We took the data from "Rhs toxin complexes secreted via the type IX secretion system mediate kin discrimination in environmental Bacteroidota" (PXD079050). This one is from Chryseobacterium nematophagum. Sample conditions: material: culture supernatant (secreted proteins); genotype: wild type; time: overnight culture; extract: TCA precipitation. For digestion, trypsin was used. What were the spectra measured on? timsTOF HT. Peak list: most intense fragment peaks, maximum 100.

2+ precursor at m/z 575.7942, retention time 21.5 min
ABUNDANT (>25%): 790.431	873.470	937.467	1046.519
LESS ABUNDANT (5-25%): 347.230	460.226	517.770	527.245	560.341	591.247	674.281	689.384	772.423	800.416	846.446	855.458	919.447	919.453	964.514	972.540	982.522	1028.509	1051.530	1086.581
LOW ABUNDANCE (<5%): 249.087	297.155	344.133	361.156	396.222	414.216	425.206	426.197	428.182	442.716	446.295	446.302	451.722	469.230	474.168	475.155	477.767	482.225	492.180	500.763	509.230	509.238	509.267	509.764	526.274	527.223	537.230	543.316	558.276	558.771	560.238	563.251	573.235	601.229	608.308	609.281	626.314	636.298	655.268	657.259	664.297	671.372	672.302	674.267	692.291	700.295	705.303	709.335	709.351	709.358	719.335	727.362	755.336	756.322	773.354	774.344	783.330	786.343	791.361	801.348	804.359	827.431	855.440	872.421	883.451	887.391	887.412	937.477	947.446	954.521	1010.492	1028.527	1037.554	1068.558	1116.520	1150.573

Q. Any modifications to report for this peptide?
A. The answer is yes: oxidation on M3 and deamidation on Q5.

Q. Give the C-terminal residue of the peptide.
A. Residue: lysine (K).

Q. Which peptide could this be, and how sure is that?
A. NVM(ox)TQ(deam)NVTVK - almost certain

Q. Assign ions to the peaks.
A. y8 937.467; y7 790.431; y8-CH4SO 873.470; y6 689.384; y5 560.341; y7-H2O 772.423; y3 347.230; b5 591.247; y8-H2O 919.453; y9-CH4SO 972.540; b5-CH4SO 527.245; y8-H2O++ 460.226; b3 361.156; int. M(ox)TQ(deam)N 492.180; prec 1150.573; b7 804.359; b8-H2O 887.391; y4 446.295; b3-CH4SO 297.155; y5-NH3 543.316; b3-NH3 344.133; b5-H2O 573.235; y8++ 469.230; y9-H2O++ 509.764; y6-H2O 671.372; a5 563.251; b7-H2O 786.343